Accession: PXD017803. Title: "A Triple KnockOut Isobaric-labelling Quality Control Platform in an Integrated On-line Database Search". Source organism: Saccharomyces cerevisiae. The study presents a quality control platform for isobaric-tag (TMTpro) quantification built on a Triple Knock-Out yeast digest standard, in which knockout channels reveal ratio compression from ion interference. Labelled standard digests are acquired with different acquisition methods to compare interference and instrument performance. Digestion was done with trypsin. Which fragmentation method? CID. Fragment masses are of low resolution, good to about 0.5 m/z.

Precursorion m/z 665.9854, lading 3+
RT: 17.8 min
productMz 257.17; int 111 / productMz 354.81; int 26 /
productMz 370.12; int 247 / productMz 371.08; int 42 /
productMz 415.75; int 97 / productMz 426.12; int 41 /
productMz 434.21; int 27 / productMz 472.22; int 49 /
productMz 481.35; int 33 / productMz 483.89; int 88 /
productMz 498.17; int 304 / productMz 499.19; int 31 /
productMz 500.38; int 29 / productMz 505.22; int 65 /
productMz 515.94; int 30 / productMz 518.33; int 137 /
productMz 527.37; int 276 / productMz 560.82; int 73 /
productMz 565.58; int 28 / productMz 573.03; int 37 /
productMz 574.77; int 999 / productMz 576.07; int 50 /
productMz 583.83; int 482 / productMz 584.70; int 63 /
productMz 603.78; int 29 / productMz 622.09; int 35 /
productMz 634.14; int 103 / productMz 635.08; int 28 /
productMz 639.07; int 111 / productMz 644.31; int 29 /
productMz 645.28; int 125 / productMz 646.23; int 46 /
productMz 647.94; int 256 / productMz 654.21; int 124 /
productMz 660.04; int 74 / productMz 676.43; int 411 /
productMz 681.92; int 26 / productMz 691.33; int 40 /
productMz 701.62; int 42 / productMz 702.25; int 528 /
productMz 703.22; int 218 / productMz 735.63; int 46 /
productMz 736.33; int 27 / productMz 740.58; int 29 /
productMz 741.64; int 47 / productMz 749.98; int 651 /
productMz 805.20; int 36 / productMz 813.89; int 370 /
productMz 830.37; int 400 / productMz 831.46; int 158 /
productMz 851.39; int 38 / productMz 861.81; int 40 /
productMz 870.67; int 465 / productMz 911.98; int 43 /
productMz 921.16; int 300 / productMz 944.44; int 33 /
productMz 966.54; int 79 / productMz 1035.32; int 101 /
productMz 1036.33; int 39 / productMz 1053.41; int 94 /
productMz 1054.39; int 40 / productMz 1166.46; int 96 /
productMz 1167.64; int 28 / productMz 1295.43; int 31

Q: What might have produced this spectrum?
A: [iTRAQ8plex]-EAEGC[Carbamidomethyl]DSLQGFQITH, 0.99

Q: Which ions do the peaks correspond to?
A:
| m/z | ion |
|---|---|
| 257.17 | y2 |
| 370.12 | y3 |
| 371.08 | y3 iso1 |
| 415.75 | y7++ |
| 434.21 | b1 |
| 472.22 | y8++ |
| 483.89 | b6++ |
| 498.17 | y4 |
| 499.19 | y4 iso1 |
| 505.22 | b2 |
| 515.94 | y9++ |
| 518.33 | b7-H2O++ |
| 527.37 | b7++ |
| 574.77 | b8-H2O++ |
| 583.83 | b8++ |
| 634.14 | b3 |
| 635.08 | b3 iso1 |
| 644.31 | y11-H2O++ |
| 645.28 | y5 |
| 646.23 | y5 iso1 |
| 647.94 | b9++ |
| 676.43 | b10++ |
| 681.92 | y12++ |
| 691.33 | b4 |
| 702.25 | y6 |
| 703.22 | y6 iso1 |
| 749.98 | b11++ |
| 813.89 | b12++ |
| 830.37 | y7 |
| 831.46 | y7 iso1 |
| 851.39 | b5 |
| 870.67 | b13++ |
| 911.98 | b14-H2O++ |
| 921.16 | b14++ |
| 1035.32 | b7-H2O |
| 1036.33 | b7-H2O iso1 |
| 1053.41 | b7 |
| 1054.39 | b7 iso1 |
| 1166.46 | b8 |
| 1167.64 | b8 iso1 |

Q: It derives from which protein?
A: Tubulin beta chain (TUB2, P02557), residues 123 to 137.

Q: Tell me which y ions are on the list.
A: y2, y3, y4, y5, y6, y7, y8, y9 and y12.